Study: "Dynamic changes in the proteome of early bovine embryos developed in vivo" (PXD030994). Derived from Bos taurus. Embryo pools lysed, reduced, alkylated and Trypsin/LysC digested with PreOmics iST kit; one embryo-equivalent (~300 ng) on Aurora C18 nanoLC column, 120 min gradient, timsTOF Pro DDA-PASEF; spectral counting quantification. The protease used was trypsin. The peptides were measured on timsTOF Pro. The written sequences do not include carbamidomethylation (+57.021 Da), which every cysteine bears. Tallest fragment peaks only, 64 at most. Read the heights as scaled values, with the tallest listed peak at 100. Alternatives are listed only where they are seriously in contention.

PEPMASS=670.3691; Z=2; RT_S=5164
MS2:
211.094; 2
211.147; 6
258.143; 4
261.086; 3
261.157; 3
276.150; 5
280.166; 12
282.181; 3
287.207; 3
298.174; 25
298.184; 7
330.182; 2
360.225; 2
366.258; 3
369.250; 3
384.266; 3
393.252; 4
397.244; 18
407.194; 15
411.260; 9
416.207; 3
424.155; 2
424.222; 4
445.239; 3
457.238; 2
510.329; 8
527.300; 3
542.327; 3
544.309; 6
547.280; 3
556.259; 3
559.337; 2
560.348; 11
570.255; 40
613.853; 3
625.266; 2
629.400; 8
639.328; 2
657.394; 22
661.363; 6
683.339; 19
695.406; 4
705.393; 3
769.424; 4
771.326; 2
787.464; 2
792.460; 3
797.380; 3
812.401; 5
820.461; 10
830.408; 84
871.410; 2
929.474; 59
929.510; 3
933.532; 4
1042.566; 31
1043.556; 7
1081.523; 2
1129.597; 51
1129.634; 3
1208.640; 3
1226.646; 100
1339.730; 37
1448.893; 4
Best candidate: LPSLVFLYMEK
Assignment confidence: 0.99
Alternative assignments: none found
Modifications: none
Molecular formula: C65H102N12O16S
Calculated mass: 1338.7257 Da
Precursor mass error: -1.6 ppm
Bond coverage: 9 of 10
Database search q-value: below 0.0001
From protein: Proline and arginine rich end leucine rich repeat protein (PRELP, A6QQQ3)
Protein positions: 148-158
Species: Bos taurus
Residues whose order the peaks leave open: E10-K11
Explained peaks: y2 +EK 276.150 | y3 +M 407.194 | y4 +Y 570.255 | y5 +L 683.339 | y6 +F 830.408 | y7 +V 929.474 | y8 +L 1042.566 | y9 +S 1129.597 | y10 +P 1226.646 | b2 +LP 211.147 | b3 +S 298.174 | b4 +L 411.260 | b5 +V 510.329 | b6 +F 657.394 | b8 +LY 933.532 | y2-18 258.143 | y6-18 812.401 | y10-18 1208.640 | b3-18 280.166 | b4-18 393.252 | a6 629.400 | precursor-18(2+) 661.363 | precursor 1339.730 | internal FL 261.157 | internal LVF 360.225 | internal PSLV 397.244 | internal YME 424.155 | internal FLY 424.222 | internal PSLVF 544.309